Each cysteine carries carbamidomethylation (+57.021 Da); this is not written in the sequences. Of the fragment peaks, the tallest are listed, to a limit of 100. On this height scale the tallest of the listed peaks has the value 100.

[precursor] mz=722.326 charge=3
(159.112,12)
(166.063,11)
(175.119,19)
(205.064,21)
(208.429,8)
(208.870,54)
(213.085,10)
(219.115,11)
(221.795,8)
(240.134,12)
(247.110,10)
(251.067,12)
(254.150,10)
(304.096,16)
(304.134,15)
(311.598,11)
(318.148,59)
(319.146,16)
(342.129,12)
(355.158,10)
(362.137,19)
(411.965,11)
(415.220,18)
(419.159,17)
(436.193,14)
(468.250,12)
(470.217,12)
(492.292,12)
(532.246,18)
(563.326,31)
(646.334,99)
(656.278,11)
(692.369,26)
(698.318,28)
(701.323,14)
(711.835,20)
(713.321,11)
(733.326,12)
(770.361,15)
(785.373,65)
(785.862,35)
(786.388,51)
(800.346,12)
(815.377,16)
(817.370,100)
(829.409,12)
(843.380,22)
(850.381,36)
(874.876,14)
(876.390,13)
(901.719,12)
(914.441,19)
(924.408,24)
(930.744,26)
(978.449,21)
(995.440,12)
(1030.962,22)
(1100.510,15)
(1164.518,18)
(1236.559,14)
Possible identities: {"LGM[Oxidation]VDPDEKDAQGM[Oxidation]PLTCR": "99%"}
Modified residues: oxidation on M3 and oxidation on M14; Calculated monoisotopic mass: 2163.9599 Da; Bond coverage: 9 of 18; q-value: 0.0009
Assignments: 175.119 (y1); 436.193 (y3); 646.334 (y5); 850.381 (y7); 978.449 (y8); 1164.518 (y10); 817.370 (y14^2); 874.876 (y15^2); 924.408 (y16^2); 318.148 (b3); 532.246 (b5); 786.388 (y7-CH4SO); 1100.510 (y10-CH4SO); 785.373 (y14-CH4SO^2); 254.150 (b3-CH4SO); 800.346 (b15-NH3^2); 304.134 (int(GM[Oxidation]V)); 342.129 (int(PDE)); 362.137 (int(M[Oxidation]VD)); 419.159 (int(GM[Oxidation]VD))

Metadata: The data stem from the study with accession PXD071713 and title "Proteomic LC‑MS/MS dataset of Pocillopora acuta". Derived from Pocillopora acuta. Sample details: material: whole larvae (pool of 10); time: stage 4 settler. Proteins were digested with trypsin. How were the spectra acquired? On Q Exactive HF, using HCD.